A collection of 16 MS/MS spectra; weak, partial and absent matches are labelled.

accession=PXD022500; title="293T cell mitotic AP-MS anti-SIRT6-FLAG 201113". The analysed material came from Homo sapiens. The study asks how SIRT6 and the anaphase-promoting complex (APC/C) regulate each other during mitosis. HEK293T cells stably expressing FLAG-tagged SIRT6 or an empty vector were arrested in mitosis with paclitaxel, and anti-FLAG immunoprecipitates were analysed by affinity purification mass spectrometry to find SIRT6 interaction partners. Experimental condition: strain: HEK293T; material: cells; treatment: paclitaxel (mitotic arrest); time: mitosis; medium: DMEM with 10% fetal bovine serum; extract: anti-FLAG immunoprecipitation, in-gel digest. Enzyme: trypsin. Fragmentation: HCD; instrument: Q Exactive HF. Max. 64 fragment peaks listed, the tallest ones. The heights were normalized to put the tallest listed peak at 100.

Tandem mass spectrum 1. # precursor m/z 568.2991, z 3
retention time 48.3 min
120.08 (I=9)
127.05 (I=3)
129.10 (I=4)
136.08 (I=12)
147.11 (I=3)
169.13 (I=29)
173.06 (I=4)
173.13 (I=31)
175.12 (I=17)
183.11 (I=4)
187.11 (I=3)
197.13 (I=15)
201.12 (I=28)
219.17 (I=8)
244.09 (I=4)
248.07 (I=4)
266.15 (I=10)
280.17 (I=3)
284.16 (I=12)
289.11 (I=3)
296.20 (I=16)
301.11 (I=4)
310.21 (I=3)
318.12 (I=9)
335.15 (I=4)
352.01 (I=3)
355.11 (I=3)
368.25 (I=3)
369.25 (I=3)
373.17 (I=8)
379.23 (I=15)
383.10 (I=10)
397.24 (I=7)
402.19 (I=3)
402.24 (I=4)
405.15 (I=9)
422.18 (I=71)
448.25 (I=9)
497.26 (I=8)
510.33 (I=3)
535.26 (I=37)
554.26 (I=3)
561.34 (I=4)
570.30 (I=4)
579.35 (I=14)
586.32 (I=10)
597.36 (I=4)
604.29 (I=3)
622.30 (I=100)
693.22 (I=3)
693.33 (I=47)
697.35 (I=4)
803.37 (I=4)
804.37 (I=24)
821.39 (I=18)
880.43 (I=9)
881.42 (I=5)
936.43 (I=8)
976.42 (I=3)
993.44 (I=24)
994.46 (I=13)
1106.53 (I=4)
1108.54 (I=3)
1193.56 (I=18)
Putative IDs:
  LSLPVSLGDQASISC(cam)R [near certain]
Labelled peaks:
- 169.13: internal-PV-CO
- 173.06: internal-GD
- 173.13: a2
- 175.12: y1
- 183.11: b2-H2O
- 187.11: internal-VS
- 197.13: internal-PV
- 201.12: b2
- 244.09: internal-DQ
- 248.07: internal-SC(cam)
- 266.15: internal-PVS-H2O
- 284.16: internal-PVS
- 296.20: b3-H2O
- 301.11: internal-GDQ
- 310.21: internal-LPV
- 318.12: y2-NH3
- 335.15: y2
- 373.17: internal-SLGD
- 397.24: internal-SLPV
- 402.19: y7-H2O²⁺
- 405.15: y3-NH3
- 422.18: y3
- 510.33: b5
- 535.26: y4
- 579.35: b6-H2O
- 597.36: b6
- 622.30: y5
- 693.33: y6
- 804.37: y7-NH3
- 821.39: y7
- 936.43: y8
- 976.42: y9-NH3
- 993.44: y9
- 1106.53: y10
- 1193.56: y11

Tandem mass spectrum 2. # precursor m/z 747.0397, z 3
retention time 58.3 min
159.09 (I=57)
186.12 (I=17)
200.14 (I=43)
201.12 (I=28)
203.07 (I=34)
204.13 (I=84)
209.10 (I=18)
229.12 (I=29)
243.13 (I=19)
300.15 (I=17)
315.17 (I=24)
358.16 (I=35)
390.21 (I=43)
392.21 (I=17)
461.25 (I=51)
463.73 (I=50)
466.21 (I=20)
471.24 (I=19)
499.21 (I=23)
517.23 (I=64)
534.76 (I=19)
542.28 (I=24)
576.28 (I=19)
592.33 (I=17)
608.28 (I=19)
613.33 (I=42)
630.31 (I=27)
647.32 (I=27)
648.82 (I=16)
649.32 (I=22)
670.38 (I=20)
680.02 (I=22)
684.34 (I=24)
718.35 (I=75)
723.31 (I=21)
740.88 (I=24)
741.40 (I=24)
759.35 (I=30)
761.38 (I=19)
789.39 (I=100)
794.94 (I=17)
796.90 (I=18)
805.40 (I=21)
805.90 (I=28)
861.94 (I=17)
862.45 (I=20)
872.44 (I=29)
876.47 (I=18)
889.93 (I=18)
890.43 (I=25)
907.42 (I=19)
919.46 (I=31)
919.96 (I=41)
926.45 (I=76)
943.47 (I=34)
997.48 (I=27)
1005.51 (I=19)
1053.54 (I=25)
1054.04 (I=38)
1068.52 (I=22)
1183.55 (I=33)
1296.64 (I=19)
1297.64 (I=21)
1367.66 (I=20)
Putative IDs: unidentified

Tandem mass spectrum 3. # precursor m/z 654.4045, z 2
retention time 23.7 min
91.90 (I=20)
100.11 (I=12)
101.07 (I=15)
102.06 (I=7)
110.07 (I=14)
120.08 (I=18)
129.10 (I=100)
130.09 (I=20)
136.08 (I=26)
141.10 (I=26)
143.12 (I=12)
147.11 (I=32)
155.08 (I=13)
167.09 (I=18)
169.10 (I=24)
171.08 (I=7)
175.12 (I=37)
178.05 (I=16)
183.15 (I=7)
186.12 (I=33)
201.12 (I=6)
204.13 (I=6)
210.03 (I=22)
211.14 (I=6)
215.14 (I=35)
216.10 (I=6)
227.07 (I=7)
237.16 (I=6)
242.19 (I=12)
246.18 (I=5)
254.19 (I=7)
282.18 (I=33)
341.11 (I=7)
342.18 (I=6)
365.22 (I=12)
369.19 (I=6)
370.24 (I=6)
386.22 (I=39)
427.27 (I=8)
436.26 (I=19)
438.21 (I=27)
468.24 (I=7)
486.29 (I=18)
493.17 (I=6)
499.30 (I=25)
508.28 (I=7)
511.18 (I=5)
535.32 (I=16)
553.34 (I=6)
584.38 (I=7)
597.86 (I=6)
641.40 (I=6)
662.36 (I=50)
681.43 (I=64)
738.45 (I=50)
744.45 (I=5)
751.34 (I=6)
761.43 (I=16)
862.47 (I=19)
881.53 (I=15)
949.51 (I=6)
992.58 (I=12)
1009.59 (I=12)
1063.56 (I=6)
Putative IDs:
  LK(cam)QSLPPGLAVK [toss-up]
  (cam)-LKQSLPPGLAVK [long shot]
The site of the modification is ambiguous.
Labelled peaks (first sequence):
- 101.07: Imm-Q
- 129.10: y1-H2O
- 130.09: y1-NH3
- 147.11: y1
- 246.18: y2
- 282.18: b2-NH3
- 427.27: b3
- 584.38: y6
- 597.86: y11²⁺
- 681.43: y7
- 881.53: y9
- 992.58: y10-NH3

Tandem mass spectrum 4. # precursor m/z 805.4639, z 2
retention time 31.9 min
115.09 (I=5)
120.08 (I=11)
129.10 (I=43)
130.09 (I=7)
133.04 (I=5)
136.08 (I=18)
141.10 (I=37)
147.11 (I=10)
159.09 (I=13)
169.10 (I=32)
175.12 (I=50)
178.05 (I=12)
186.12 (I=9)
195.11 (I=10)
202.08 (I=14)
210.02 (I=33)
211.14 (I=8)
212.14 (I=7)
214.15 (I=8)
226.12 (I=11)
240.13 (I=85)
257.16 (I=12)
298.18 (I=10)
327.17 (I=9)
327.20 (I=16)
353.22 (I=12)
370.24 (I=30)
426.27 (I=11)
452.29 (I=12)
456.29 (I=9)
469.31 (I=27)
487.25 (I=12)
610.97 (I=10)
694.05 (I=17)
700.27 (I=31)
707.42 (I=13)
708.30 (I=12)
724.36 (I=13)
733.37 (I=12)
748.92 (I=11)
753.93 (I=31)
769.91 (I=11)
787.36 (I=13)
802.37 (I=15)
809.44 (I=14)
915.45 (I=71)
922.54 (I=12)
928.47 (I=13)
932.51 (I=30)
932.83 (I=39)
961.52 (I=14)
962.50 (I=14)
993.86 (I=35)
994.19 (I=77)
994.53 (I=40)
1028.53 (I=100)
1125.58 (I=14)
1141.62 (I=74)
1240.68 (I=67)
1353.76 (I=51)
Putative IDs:
  AK(cam)LVILANNC(cam)PALR [toss-up]
  (cam)-AKLVILANNC(cam)PALR [long shot]
The site of the modification is ambiguous.
Labelled peaks (first sequence):
- 133.04: Imm-C(cam)
- 141.10: internal-PA-CO
- 169.10: internal-PA
- 175.12: y1
- 240.13: b2-NH3
- 257.16: b2
- 353.22: b3-NH3
- 370.24: b3
- 452.29: b4-NH3
- 456.29: y4
- 469.31: b4
- 915.45: y8
- 1028.53: y9
- 1141.62: y10
- 1240.68: y11
- 1353.76: y12

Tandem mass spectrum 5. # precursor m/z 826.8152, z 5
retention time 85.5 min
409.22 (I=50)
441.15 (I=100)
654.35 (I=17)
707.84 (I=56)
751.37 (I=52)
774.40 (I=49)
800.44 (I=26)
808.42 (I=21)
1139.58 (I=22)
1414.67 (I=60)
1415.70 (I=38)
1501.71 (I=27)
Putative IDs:
  EWVAPEKADIIVSELLGSFADNELSPEC(cam)LDGAQHFLK picked at isotope +2 [toss-up]
Labelled peaks:
- 654.35: internal-PEKADI
- 707.84: y12²⁺
- 751.37: y13²⁺
- 800.44: y7
- 1139.58: b10
- 1414.67: y12
- 1501.71: y13

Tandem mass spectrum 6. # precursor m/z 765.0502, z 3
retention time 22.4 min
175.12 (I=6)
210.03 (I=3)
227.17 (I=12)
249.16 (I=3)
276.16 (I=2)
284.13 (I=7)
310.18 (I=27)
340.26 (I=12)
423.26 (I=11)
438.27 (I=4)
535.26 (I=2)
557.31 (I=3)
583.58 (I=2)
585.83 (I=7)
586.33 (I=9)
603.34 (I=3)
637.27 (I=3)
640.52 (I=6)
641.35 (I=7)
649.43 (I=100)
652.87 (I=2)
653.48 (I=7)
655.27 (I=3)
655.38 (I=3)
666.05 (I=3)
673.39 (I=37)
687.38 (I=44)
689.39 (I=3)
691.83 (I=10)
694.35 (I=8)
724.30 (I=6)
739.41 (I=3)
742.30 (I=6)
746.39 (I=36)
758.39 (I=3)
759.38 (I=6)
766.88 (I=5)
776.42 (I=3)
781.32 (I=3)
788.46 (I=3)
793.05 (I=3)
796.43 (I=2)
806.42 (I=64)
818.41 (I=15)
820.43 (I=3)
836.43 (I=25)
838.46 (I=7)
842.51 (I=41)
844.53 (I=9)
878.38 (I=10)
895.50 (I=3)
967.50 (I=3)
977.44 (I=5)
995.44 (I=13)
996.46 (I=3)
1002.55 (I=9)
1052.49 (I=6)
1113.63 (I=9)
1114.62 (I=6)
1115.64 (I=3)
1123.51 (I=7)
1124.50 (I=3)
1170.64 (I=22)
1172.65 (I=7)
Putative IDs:
  ETGTEHSPGVQPADVK(cam)EVVEK [long shot]
Labelled peaks:
- 276.16: y2
- 585.83: y10²⁺
- 586.33: y10²⁺ 13C
- 603.34: y5
- 637.27: b6-H2O
- 641.35: y11-NH3²⁺
- 655.27: b6
- 724.30: b7-H2O
- 742.30: b7
- 759.38: p-NH3³⁺
- 776.42: y14²⁺
- 788.46: y6
- 878.38: b9-H2O
- 977.44: b10-H2O
- 995.44: b10
- 1002.55: y8
- 1123.51: b11
- 1170.64: y10

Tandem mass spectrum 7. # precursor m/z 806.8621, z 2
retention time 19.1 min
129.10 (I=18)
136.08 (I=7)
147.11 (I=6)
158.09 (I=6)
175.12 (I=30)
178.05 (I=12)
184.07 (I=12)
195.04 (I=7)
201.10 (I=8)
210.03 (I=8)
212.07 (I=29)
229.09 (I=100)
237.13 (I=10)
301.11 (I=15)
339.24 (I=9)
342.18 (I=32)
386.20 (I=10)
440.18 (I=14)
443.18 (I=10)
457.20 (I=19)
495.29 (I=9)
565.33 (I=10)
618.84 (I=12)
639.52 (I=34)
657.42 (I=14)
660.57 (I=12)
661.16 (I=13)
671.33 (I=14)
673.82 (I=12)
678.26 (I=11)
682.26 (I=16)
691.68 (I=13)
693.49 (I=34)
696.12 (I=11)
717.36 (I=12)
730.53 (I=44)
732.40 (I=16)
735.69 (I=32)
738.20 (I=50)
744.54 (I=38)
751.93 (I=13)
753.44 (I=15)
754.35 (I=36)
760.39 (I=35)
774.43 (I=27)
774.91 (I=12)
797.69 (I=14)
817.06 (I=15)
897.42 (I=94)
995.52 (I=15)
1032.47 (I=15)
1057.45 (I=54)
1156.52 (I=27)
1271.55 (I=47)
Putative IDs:
  NNIDVC(cam)PEC(cam)GH(cam)LK [likely]
Labelled peaks:
- 129.10: y1-H2O
- 147.11: y1
- 201.10: a2
- 212.07: b2-NH3
- 229.09: b2
- 342.18: b3
- 440.18: b4-NH3
- 457.20: b4
- 671.33: y5
- 897.42: y7
- 1057.45: y8
- 1156.52: y9
- 1271.55: y10

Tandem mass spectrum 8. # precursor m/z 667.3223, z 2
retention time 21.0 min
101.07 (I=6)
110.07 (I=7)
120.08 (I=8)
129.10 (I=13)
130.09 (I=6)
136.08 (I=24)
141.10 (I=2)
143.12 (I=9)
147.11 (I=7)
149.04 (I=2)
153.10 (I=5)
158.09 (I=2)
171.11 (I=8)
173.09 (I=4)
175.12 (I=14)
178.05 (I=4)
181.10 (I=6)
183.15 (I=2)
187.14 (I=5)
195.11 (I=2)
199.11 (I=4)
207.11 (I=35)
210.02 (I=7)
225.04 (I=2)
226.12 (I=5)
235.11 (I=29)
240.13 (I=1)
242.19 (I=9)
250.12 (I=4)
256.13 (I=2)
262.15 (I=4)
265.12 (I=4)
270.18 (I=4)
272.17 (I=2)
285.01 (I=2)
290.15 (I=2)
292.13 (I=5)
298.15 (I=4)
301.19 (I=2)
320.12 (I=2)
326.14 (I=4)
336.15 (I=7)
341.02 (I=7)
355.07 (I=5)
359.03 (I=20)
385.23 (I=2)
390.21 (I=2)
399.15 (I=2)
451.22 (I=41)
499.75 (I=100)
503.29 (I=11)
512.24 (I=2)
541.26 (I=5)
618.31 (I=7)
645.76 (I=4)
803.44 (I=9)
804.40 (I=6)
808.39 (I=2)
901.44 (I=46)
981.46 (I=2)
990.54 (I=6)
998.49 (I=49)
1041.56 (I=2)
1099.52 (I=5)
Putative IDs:
  AYTPPE(cam)DLQSR [likely]
Labelled peaks:
- 101.07: Imm-Q
- 136.08: Imm-Y
- 158.09: y1-NH3
- 171.11: internal-TP-CO
- 175.12: y1
- 181.10: internal-TP-H2O
- 195.11: internal-PP
- 199.11: internal-TP
- 207.11: a2
- 235.11: b2
- 262.15: y2
- 265.12: internal-YT
- 336.15: b3
- 390.21: y3
- 399.15: internal-PE(cam)D
- 451.22: y7²⁺
- 499.75: y8²⁺
- 503.29: y4
- 512.24: internal-PE(cam)DL
- 541.26: y9-H2O²⁺
- 618.31: y5
- 901.44: y7
- 981.46: y8-NH3
- 998.49: y8

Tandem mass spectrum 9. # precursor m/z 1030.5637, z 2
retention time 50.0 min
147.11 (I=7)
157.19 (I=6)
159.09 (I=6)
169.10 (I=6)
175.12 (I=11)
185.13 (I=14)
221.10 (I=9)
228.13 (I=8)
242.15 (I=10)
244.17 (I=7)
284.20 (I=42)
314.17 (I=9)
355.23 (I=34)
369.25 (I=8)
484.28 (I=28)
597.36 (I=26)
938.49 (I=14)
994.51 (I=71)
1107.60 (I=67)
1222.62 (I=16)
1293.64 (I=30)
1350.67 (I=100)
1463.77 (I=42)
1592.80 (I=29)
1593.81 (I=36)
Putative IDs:
  IAVALEIGADLPSNH(cam)VIDR [toss-up]
  IAVALEIGADLPSNHVID(cam)R [long shot]
The site of the modification is ambiguous.
Labelled peaks (first sequence):
- 175.12: y1
- 185.13: b2
- 242.15: internal-AVA
- 284.20: b3
- 314.17: internal-ALE
- 355.23: b4
- 597.36: b6
- 938.49: y17²⁺
- 994.51: y8
- 1107.60: y9
- 1222.62: y10
- 1293.64: y11
- 1350.67: y12
- 1463.77: y13
- 1592.80: y14
- 1593.81: y14 13C

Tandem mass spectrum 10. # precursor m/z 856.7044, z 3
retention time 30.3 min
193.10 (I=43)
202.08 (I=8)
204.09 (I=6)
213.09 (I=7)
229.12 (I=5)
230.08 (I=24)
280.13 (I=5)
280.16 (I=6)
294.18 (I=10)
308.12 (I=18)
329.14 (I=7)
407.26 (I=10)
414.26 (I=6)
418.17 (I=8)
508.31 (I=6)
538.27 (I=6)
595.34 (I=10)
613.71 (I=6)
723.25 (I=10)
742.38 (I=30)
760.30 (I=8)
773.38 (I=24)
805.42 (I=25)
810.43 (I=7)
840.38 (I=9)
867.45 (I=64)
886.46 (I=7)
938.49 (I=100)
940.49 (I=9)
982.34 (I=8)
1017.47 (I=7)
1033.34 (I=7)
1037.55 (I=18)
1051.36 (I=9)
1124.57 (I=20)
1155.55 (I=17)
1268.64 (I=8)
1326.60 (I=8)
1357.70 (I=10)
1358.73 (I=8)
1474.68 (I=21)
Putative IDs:
  (cam)-YSQGDDDGSSSSGGSSVAGSQSTLFK [likely]
Labelled peaks:
- 193.10: a1
- 202.08: internal-SGG
- 280.13: a2
- 294.18: y2
- 308.12: b2
- 407.26: y3
- 418.17: b3-H2O
- 508.31: y4
- 595.34: y5
- 723.25: b6
- 810.43: y7
- 867.45: y8
- 938.49: y9
- 982.34: b9
- 1037.55: y10
- 1051.36: b10-H2O
- 1124.57: y11
- 1268.64: y13

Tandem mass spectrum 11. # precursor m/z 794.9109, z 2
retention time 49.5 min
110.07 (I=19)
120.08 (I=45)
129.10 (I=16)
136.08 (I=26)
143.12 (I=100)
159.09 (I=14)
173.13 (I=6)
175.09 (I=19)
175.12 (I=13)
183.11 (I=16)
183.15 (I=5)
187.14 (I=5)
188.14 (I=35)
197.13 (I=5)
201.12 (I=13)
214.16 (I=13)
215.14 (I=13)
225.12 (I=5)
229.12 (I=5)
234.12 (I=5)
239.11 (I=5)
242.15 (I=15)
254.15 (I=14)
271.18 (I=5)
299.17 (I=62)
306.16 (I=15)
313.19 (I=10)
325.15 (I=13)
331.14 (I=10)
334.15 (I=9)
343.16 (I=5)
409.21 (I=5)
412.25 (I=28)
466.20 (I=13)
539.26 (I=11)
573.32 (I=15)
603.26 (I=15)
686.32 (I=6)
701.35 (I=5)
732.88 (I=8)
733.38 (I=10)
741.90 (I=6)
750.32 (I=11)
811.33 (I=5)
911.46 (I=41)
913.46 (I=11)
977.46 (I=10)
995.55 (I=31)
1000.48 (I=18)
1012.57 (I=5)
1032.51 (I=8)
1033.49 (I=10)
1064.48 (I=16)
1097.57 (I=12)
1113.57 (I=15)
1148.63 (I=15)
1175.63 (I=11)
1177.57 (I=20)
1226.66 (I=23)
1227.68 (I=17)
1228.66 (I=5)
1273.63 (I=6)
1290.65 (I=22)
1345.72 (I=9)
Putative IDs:
  (cam)-LQLLSNLFHGM(ox)DK [likely]
Labelled peaks:
- 110.07: Imm-H
- 120.08: Imm-F
- 129.10: y1-H2O
- 143.12: a1
- 271.18: a2
- 299.17: b2
- 412.25: b3
- 466.20: y4
- 539.26: y5-CH4SO
- 603.26: y5
- 701.35: y12-NH3²⁺
- 750.32: y6
- 977.46: y8
- 1064.48: y9
- 1113.57: y10-CH4SO
- 1177.57: y10
- 1226.66: y11-CH4SO
- 1273.63: y11-NH3
- 1290.65: y11

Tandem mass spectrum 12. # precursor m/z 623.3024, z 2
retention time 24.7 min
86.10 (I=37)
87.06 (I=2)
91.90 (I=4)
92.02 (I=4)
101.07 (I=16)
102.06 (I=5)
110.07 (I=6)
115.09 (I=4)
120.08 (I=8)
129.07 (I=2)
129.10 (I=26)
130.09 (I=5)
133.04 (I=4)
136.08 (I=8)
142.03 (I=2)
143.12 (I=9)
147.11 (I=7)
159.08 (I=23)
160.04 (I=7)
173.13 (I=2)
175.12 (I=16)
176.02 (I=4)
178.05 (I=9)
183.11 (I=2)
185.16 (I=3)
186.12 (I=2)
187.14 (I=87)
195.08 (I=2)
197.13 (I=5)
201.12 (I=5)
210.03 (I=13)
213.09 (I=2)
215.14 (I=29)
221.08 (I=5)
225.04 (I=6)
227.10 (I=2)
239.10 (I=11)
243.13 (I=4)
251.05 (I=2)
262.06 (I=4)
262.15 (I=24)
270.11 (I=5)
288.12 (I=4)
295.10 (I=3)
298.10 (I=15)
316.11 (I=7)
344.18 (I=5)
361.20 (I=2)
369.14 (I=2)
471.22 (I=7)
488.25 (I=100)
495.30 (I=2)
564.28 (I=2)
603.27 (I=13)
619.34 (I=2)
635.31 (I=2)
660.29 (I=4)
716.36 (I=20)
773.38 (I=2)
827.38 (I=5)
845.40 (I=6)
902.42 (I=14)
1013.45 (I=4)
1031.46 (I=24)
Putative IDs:
  TLEE(cam)LDPESR [likely]
Labelled peaks:
- 86.10: Imm-L/I
- 102.06: Imm-E
- 175.12: y1
- 187.14: a2
- 197.13: b2-H2O
- 213.09: internal-DP
- 215.14: b2
- 227.10: internal-PE
- 243.13: internal-LE
- 262.15: y2
- 288.12: internal-EE(cam)-CO
- 298.10: internal-EE(cam)-H2O
- 316.11: internal-EE(cam)
- 344.18: b3
- 471.22: y4-NH3
- 488.25: y4
- 603.27: y5
- 716.36: y6
- 902.42: y7
- 1013.45: y8-H2O
- 1031.46: y8

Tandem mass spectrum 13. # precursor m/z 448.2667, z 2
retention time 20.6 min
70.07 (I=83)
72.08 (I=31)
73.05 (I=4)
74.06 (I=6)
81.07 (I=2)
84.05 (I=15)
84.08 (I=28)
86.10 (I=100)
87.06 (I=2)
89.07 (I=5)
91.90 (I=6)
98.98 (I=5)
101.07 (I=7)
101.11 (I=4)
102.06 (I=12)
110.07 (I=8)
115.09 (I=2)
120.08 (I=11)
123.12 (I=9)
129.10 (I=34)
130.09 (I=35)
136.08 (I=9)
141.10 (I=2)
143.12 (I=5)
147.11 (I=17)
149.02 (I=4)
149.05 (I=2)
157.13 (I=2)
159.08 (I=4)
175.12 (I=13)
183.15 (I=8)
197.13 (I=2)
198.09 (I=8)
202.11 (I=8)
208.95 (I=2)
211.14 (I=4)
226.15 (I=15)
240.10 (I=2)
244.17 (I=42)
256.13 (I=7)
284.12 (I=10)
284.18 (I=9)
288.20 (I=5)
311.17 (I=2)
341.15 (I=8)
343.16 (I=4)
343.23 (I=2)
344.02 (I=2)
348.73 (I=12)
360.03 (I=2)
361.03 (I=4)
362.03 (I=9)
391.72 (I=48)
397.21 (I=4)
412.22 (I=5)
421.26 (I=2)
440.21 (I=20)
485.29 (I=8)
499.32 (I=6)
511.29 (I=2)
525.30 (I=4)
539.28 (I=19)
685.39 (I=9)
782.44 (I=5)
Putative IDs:
  LPE(cam)GVVPK [likely]
Labelled peaks:
- 70.07: Imm-P
- 72.08: Imm-V
- 84.08: Imm-K-NH3
- 86.10: Imm-L/I
- 101.11: Imm-K
- 129.10: y1-H2O
- 130.09: y1-NH3
- 147.11: y1
- 183.15: a2
- 197.13: internal-VP
- 211.14: b2
- 226.15: y2-H2O
- 244.17: y2
- 256.13: internal-PE(cam)-CO
- 284.12: internal-PE(cam)
- 341.15: internal-PE(cam)G
- 343.16: internal-E(cam)GV
- 343.23: y3
- 391.72: y7²⁺
- 397.21: b3
- 440.21: internal-PE(cam)GV
- 499.32: y5
- 539.28: internal-PE(cam)GVV
- 685.39: y6
- 782.44: y7

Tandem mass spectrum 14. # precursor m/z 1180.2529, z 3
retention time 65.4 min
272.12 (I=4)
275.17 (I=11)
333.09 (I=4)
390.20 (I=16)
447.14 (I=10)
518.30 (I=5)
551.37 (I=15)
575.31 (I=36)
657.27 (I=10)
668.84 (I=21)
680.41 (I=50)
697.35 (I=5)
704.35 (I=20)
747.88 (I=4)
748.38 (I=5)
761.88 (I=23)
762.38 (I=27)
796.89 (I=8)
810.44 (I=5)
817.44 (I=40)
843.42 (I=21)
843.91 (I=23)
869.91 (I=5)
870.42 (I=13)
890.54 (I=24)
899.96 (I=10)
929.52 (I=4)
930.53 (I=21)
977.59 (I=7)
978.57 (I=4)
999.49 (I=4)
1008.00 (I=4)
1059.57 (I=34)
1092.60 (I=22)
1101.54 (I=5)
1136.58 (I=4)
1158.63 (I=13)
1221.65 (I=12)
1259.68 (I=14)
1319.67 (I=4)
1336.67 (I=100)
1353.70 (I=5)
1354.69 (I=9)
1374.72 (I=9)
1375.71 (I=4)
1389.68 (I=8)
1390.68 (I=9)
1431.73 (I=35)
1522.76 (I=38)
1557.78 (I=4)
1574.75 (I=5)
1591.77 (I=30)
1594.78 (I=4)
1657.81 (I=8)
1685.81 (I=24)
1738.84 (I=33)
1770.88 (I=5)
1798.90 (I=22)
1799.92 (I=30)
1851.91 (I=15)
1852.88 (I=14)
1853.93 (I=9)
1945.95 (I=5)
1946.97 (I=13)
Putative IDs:
  RPVVVEPISDEDWYLFC(cam)GDTVEILEGKDAGK picked at isotope +2 [near certain]
Labelled peaks:
- 275.17: y3
- 333.09: internal-C(cam)GD
- 390.20: y4
- 447.14: internal-SDED
- 518.30: y5
- 551.37: b5
- 575.31: y6
- 657.27: internal-PISDED
- 668.84: b12²⁺
- 680.41: b6
- 704.35: y7
- 761.88: b13²⁺
- 762.38: b13²⁺ 13C
- 817.44: y8
- 843.42: b14²⁺
- 869.91: y16²⁺
- 870.42: y16²⁺ 13C
- 890.54: b8
- 899.96: b15²⁺
- 930.53: y9
- 977.59: b9
- 999.49: y18-NH3²⁺
- 1008.00: y18²⁺
- 1059.57: y10
- 1092.60: b10
- 1158.63: y11
- 1221.65: b11
- 1259.68: y12
- 1319.67: b12-NH3
- 1336.67: b12
- 1374.72: y13
- 1431.73: y14
- 1522.76: b13
- 1574.75: y15-NH3
- 1591.77: y15
- 1657.81: a14
- 1685.81: b14
- 1738.84: y16
- 1798.90: b15
- 1851.91: y17
- 1945.95: b16

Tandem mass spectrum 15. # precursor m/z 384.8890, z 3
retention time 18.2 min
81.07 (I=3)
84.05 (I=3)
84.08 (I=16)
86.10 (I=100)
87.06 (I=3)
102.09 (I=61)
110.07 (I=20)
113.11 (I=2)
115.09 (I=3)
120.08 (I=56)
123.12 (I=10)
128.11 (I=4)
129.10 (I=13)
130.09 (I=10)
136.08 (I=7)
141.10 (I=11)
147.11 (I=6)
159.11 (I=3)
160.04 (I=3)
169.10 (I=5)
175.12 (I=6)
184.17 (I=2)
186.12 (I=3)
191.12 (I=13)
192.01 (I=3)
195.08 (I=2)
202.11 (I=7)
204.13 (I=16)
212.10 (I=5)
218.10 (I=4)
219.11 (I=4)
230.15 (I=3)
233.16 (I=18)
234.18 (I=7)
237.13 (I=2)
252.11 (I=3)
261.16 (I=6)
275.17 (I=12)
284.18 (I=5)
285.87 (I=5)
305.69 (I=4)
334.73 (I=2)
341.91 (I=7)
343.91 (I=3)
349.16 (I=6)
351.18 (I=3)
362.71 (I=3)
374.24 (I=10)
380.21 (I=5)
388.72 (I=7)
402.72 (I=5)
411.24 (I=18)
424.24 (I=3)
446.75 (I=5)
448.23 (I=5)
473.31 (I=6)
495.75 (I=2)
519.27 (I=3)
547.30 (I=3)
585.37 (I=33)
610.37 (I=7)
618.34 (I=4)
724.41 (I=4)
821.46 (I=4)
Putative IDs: no peptide assigned

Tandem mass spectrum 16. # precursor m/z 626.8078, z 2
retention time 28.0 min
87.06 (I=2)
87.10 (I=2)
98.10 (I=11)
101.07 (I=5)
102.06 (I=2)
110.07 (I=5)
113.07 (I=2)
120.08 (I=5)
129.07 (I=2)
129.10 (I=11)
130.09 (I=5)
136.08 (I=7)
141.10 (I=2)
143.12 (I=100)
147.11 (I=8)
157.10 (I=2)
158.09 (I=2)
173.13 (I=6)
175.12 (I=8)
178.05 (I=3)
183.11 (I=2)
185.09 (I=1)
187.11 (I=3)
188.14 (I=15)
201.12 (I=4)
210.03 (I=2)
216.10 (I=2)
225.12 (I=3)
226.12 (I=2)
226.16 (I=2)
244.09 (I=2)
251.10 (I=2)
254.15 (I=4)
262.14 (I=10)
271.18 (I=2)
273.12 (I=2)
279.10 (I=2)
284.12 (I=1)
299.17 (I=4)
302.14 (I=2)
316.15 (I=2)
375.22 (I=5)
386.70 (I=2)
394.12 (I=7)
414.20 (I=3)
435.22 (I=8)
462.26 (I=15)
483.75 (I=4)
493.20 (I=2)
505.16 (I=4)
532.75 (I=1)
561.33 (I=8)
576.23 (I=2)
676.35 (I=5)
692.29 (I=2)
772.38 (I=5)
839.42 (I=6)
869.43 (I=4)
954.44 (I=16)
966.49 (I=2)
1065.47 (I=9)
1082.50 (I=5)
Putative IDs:
  (cam)-IQDYDVSLDK [very likely]
Labelled peaks:
- 101.07: Imm-Q
- 129.10: y1-H2O
- 130.09: y1-NH3
- 136.08: Imm-Y
- 143.12: a1
- 147.11: y1
- 173.13: internal-SL-CO
- 183.11: internal-SL-H2O
- 187.11: internal-VS
- 201.12: internal-SL
- 216.10: internal-QD-CO
- 244.09: internal-QD
- 251.10: internal-DY-CO
- 262.14: y2
- 271.18: a2
- 279.10: internal-DY
- 284.12: internal-DVS-H2O
- 299.17: b2
- 302.14: internal-DVS
- 316.15: internal-SLD
- 375.22: y3
- 394.12: internal-DYD
- 414.20: b3
- 462.26: y4
- 493.20: internal-DYDV
- 532.75: y9-H2O²⁺
- 561.33: y5
- 676.35: y6
- 692.29: b5
- 839.42: y7
- 954.44: y8
- 1065.47: y9-NH3
- 1082.50: y9